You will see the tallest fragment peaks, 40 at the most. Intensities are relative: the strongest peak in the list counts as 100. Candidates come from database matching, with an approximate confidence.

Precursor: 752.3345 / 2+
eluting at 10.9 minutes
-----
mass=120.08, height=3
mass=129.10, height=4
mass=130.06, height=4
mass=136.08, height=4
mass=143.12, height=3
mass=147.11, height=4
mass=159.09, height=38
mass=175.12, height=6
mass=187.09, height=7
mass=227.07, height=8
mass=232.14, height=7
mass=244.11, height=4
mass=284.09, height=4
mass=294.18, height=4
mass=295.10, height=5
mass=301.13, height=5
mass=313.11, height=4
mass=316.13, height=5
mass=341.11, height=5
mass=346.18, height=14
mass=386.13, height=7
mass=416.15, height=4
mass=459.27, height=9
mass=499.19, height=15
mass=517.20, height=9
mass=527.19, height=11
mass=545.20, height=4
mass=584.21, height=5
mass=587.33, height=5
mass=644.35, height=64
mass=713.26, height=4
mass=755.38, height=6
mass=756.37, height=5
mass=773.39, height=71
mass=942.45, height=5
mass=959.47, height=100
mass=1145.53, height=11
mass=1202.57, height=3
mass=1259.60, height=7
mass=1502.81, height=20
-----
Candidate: EDGGWWEGQINGR
Confidence: 0.99
Calculated monoisotopic mass: 1502.6539 Da
Mass error: +0.4 ppm
Explained intensity: 82%
Bond coverage: 11 of 12
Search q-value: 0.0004
Stretches of unproven order: E1-D2
Ions assigned:
-----
mass=120.08, height=3 "?"
mass=129.10, height=4 "?"
mass=130.06, height=4 "?"
mass=136.08, height=4 "?"
mass=143.12, height=3 "?"
mass=147.11, height=4 "?"
mass=159.09, height=38 "imm(W)"
mass=175.12, height=6 "y1"
mass=187.09, height=7 "?"
mass=227.07, height=8 "b2-H2O"
mass=232.14, height=7 "y2"
mass=244.11, height=4 "GW internal"
mass=284.09, height=4 "b3-H2O"
mass=294.18, height=4 "?"
mass=295.10, height=5 "?"
mass=301.13, height=5 "GGW internal"
mass=313.11, height=4 "?"
mass=316.13, height=5 "WE internal"
mass=341.11, height=5 "b4-H2O"
mass=346.18, height=14 "y3"
mass=386.13, height=7 "?"
mass=416.15, height=4 "DGGW internal"
mass=459.27, height=9 "y4"
mass=499.19, height=15 "?"
mass=517.20, height=9 "a5"
mass=527.19, height=11 "b5-H2O"
mass=545.20, height=4 "b5"
mass=584.21, height=5 "?"
mass=587.33, height=5 "y5"
mass=644.35, height=64 "y6"
mass=713.26, height=4 "b6-H2O"
mass=755.38, height=6 "y7-H2O"
mass=756.37, height=5 "y7-NH3"
mass=773.39, height=71 "y7"
mass=942.45, height=5 "y8-NH3"
mass=959.47, height=100 "y8"
mass=1145.53, height=11 "y9"
mass=1202.57, height=3 "y10"
mass=1259.60, height=7 "y11"
mass=1502.81, height=20 "?"
-----

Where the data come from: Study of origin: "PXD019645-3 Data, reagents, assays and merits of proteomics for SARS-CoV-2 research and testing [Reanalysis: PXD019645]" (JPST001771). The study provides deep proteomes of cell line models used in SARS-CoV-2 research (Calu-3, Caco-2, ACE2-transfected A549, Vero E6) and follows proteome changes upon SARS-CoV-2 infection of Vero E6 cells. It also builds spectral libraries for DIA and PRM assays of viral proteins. Sample details: material: cells. Peptides were generated by digestion with trypsin. Data acquired on Orbitrap Fusion Lumos.